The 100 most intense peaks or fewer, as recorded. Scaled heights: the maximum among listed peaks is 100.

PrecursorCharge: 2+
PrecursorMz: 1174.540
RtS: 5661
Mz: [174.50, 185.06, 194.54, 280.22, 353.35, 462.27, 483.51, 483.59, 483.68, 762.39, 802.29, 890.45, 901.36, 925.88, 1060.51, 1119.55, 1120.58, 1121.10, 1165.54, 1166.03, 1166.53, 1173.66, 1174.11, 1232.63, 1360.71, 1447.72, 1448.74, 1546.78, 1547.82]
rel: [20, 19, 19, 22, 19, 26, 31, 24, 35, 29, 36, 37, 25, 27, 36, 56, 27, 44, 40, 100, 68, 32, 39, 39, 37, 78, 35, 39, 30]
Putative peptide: NDNEDDVVSQLTQQHYSVTR
Estimated probability: 0.90
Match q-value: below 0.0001
Source protein: Cyclic-di-AMP receptor (WMQ36_12060, A0ABV1D9C4)
Location: 10-29
Species: Enterocloster hominis
Measured neutral mass: 2347.065 Da
Order taken from the database: N1-V7, T12-Q13, H15-Y16, S17-R20
Annotation: 1166.03 is parent-NH3++ | 1447.72 is y12+ | 1166.53 is parent-NH3++ isotope | 1119.55 is y9+ | 1165.54 is parent-H2O++ | 1546.78 is y13+ | 1232.63 is y10+ | 890.45 is y7+ | 1360.71 is y11+ | 802.29 is b7+ | 762.39 is y6+ | 462.27 is y4+ | 901.36 is b8+

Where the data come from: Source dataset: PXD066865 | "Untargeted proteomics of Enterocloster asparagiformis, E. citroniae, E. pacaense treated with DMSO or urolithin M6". Sample details: material: cell lysate; treatment: vehicle (DMSO); time: 4 h. The protease used was trypsin. Acquired on Orbitrap Fusion.